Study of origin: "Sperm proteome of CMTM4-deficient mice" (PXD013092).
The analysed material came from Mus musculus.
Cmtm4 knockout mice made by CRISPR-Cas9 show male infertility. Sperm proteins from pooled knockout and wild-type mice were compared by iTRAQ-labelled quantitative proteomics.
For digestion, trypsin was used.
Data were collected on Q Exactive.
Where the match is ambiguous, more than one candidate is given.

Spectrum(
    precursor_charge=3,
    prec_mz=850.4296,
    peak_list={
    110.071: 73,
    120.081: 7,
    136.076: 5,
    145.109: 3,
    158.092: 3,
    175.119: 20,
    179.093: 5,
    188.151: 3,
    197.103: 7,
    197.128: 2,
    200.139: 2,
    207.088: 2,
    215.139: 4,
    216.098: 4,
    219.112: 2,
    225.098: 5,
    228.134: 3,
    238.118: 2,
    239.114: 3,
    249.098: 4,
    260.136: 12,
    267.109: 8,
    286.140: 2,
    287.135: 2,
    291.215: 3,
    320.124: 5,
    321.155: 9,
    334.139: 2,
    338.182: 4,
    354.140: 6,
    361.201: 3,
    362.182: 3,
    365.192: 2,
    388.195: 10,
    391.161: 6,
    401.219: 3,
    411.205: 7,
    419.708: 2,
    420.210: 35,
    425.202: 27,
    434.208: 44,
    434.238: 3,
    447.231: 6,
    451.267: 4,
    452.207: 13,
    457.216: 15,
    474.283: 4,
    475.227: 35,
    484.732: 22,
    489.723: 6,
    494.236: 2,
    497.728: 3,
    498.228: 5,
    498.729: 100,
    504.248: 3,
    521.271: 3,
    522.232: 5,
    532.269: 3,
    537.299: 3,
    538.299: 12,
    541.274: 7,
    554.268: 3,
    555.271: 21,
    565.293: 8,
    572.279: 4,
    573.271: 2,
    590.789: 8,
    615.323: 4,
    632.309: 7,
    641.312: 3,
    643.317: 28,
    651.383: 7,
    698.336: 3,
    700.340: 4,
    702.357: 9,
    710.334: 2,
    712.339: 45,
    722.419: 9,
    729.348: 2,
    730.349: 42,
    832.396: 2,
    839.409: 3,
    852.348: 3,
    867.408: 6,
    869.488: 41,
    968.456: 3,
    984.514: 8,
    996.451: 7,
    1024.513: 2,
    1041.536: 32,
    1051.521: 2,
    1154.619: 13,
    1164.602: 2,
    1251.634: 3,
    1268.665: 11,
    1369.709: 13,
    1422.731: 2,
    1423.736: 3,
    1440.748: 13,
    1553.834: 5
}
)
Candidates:
* (itraq4)-DQSPASHEIATNLGDFAISLYR (0.99)
Modified residues: an iTRAQ 4-plex tag on the N-terminus
Elemental formula: C109[13C]3H173N30[15N]O37
Precursor neutral mass: 2548.267 Da
Peaks accounted for: {"175.119": "y1", "338.182": "y2", "451.267": "y3", "538.299": "y4", "651.383": "y5", "722.419": "y6", "869.488": "y7", "984.514": "y8", "1041.536": "y9", "521.271": "y9++", "1154.619": "y10", "1268.665": "y11", "1369.709": "y12", "1440.748": "y13", "1553.834": "y14", "260.136": "b1", "388.195": "b2", "475.227": "b3", "572.279": "b4", "643.317": "b5", "730.349": "b6", "867.408": "b7", "434.208": "b7++", "996.451": "b8", "498.729": "b8++", "555.271": "b9++", "590.789": "b10++", "641.312": "b11++", "698.336": "b12++", "158.092": "y1-NH3", "321.155": "y2-NH3", "434.238": "y3-NH3", "1024.513": "y9-NH3", "1251.634": "y11-NH3", "1422.731": "y13-H2O", "457.216": "b3-H2O", "554.268": "b4-H2O", "712.339": "b6-H2O", "425.202": "b7-H2O++", "489.723": "b8-H2O++", "632.309": "b11-H2O++", "832.396": "b15-NH3++", "447.231": "a3", "615.323": "a5", "702.357": "a6", "839.409": "a7", "968.456": "a8", "197.103": "internal SH-CO", "200.139": "internal NL-CO", "207.088": "internal SH-H2O", "216.098": "internal QS", "219.112": "internal FA", "225.098": "internal SH", "228.134": "internal NL", "239.114": "internal HE-CO", "249.098": "internal HE-H2O", "267.109": "internal HE", "286.140": "internal LGD", "287.135": "internal ATN", "320.124": "internal GDF", "334.139": "internal DFA", "354.140": "internal SHE", "391.161": "internal GDFA", "522.232": "internal PASHE", "110.071": "imm(H)", "120.081": "imm(F)", "136.076": "imm(Y)", "145.109": "cleaved tag", "1423.736": "y13-H2O 13C"}